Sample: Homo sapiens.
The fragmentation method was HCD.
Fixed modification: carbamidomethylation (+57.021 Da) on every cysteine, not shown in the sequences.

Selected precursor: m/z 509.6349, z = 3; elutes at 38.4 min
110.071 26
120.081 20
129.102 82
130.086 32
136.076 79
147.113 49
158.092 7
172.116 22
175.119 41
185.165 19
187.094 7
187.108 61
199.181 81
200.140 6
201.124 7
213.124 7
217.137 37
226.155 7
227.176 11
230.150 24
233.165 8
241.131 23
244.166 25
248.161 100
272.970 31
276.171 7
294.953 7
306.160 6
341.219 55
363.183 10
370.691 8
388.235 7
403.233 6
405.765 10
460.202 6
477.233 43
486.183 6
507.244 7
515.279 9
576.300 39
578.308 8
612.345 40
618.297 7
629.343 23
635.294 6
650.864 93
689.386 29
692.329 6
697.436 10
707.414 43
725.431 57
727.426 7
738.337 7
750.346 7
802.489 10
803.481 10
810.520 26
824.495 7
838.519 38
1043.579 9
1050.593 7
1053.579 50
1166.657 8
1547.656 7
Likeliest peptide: ILTRPSGILVNDTK, very strong, 99%
Elemental formula: C67H119N19O21; Calculated mass: 1525.8828 Da; Precursor mass error: +0.1 ppm; Bonds covered: 10 of 13; From protein: Zinc finger CCHC domain-containing protein 8 (ZCCHC8, Q6NZY4); Order not fixed by the main ion series: T3-R4, P5-G7
Peak labels: y1-H2O 129.102 | y1-NH3 130.086 | y1 147.113 | a2 199.181 | b2 227.176 | y2-H2O 230.150 | y2 248.161 | y3 363.183 | y4-NH3 460.202 | y4 477.233 | y5 576.300 | y12++ 650.864 | y6 689.386 | a7 697.436 | y13++ 707.414 | b7 725.431 | a8 810.520 | b8 838.519 | y10 1043.579